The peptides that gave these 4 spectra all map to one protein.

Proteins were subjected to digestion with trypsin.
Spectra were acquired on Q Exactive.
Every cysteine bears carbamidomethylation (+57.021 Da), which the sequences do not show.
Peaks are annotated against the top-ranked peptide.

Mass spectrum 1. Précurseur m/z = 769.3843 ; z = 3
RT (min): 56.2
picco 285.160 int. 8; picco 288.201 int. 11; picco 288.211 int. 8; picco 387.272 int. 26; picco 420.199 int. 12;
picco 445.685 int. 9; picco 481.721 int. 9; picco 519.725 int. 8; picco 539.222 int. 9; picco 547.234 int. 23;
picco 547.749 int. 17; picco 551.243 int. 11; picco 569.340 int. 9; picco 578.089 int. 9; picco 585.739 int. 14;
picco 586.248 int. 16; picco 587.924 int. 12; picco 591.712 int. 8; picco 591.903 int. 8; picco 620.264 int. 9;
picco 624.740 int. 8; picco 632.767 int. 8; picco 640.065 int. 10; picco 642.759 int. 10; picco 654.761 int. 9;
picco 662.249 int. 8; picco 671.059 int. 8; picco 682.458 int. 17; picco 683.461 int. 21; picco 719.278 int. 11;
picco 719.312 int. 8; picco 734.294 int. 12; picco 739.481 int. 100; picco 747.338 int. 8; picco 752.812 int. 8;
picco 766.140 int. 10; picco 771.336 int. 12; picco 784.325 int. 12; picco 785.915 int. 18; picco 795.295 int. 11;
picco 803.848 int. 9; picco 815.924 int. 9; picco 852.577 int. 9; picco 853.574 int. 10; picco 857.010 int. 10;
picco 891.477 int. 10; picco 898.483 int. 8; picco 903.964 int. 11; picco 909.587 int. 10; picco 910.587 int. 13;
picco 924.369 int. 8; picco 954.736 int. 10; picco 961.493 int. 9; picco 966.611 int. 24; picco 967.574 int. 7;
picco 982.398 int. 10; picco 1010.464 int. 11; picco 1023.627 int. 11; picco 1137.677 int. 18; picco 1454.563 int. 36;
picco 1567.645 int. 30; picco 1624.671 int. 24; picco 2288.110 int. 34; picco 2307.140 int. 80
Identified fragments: y2 = 288.201; y3 = 387.272; b4 = 420.199; b11(2+) = 519.725; b5 = 551.243; y13(2+) = 569.340; b15-NH3(2+) = 662.249; y6 = 682.458; b17-NH3(2+) = 719.278; y7 = 739.481; b18(2+) = 784.325; y18(2+) = 785.915; b19-H2O(2+) = 803.848; y8 = 852.577; y8 13C = 853.574; y9 = 909.587; b9 = 924.369; y10 = 966.611; y11 = 1023.627; y13 = 1137.677; b17 = 1454.563; b18 = 1567.645; b19 = 1624.671
Peptide matches:
1. GPQHMQGGMGGMGGGGGLGPVVVLR (high, 99%)

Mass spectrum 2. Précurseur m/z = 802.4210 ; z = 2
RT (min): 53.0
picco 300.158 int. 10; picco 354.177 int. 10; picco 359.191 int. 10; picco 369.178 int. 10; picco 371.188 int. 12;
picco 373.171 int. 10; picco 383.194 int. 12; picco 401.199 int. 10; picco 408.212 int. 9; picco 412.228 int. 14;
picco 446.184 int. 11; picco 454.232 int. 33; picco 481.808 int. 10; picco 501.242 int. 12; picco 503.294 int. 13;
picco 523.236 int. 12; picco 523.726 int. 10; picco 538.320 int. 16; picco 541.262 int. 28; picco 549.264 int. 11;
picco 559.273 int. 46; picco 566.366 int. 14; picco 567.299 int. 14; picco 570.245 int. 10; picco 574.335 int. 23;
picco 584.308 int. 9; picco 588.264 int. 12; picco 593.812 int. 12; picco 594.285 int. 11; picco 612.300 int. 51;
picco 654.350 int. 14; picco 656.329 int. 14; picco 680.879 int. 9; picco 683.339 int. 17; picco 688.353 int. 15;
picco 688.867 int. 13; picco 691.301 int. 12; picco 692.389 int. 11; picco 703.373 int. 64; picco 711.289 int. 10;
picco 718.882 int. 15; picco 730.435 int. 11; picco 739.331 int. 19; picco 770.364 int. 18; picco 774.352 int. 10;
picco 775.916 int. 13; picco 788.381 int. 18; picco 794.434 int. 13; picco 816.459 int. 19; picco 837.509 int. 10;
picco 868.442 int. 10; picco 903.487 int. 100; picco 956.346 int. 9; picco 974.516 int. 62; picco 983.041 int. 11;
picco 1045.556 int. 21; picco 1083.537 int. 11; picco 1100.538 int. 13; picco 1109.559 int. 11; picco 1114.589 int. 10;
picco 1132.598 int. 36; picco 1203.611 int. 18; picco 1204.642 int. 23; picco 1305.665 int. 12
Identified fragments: b3 = 300.158; b4-H2O = 383.194; b4 = 401.199; b5-H2O = 454.232; y4 = 503.294; b6-H2O = 541.262; b6 = 559.273; y5 = 574.335; y12-NH3(2+) = 593.812; b7-H2O = 612.300; b8-H2O = 683.339; y14(2+) = 688.353; y6 = 703.373; b9-H2O = 770.364; b9 = 788.381; y7 = 816.459; y8 = 903.487; y9 = 974.516; y10 = 1045.556; b12-H2O = 1083.537; y11-H2O = 1114.589; y11 = 1132.598; y12 = 1203.611
Peptide matches:
1. DIATASAASLEALQSR (high, 99%)

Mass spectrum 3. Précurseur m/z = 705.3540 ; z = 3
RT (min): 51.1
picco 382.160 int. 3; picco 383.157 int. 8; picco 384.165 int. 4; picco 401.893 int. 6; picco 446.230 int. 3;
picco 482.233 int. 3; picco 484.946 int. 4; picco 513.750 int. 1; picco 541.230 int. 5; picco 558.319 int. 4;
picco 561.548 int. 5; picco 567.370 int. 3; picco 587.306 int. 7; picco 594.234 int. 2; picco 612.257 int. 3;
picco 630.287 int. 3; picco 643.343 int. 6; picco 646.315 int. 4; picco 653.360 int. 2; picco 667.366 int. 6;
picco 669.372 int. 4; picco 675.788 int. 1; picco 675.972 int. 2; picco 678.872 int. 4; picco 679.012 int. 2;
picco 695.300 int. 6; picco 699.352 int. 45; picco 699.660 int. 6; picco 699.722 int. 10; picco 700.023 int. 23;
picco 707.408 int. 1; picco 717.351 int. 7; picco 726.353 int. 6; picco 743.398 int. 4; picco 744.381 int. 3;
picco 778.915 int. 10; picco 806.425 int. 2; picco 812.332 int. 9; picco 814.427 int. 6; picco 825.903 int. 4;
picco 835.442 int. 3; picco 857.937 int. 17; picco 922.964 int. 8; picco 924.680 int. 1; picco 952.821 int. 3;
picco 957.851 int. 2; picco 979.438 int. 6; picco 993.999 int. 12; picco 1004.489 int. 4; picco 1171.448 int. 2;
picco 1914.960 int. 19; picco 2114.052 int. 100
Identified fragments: b4-NH3 = 383.157; y4 = 446.230; b6-NH3 = 541.230; b7-NH3 = 612.257; y12(2+) = 643.343; y6 = 646.315; y13(2+) = 678.872; b14(2+) = 699.352; y7 = 717.351; b15-NH3(2+) = 726.353; y14(2+) = 743.398; y15(2+) = 778.915; b9-NH3 = 812.332; y16(2+) = 814.427; b17-H2O(2+) = 825.903; y17(2+) = 857.937; y19 = 1914.960; precursor = 2114.052
Peptide matches:
1. QAAESAAEALRAEVAAEAAER (high, 99%)

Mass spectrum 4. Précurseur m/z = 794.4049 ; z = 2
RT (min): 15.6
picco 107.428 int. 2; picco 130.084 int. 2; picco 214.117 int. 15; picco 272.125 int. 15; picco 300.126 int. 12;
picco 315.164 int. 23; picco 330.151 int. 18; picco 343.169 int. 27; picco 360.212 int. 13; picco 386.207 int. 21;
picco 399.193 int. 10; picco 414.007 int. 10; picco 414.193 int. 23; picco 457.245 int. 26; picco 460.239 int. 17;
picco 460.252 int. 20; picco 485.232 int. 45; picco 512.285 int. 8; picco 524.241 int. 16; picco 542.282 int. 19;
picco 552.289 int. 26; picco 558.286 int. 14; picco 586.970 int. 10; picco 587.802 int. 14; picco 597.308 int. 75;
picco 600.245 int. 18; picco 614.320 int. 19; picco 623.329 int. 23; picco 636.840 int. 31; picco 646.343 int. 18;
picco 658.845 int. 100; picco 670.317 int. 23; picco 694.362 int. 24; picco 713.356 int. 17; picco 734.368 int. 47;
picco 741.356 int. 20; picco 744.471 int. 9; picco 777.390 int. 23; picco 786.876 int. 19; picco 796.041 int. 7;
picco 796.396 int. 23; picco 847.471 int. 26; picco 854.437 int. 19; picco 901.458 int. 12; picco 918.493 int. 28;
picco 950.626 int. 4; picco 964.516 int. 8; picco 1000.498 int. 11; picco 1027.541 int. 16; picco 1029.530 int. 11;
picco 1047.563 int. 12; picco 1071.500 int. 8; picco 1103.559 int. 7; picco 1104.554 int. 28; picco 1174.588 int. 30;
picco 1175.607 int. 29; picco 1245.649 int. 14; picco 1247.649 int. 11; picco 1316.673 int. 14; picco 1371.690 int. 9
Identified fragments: int AAA = 214.117; b3 = 272.125; b5 = 414.193; y4 = 460.252; b6 = 485.232; b7-H2O = 524.241; y10(2+) = 552.289; y11(2+) = 587.802; y5 = 597.308; y12-H2O(2+) = 614.320; y12(2+) = 623.329; y13(2+) = 658.845; b8 = 670.317; y14(2+) = 694.362; a9 = 713.356; y6 = 734.368; b9 = 741.356; b10 = 854.437; y8-NH3 = 901.458; y8 = 918.493; y9-NH3 = 1029.530; y10 = 1103.559; y11 = 1174.588; y12 = 1245.649; y13 = 1316.673
Peptide matches:
1. AEAAAAGQALHHAVDR (high, 99%)

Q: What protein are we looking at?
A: Uncharacterized protein (CHLRE_18g749797v5, A0A2K3CNK3).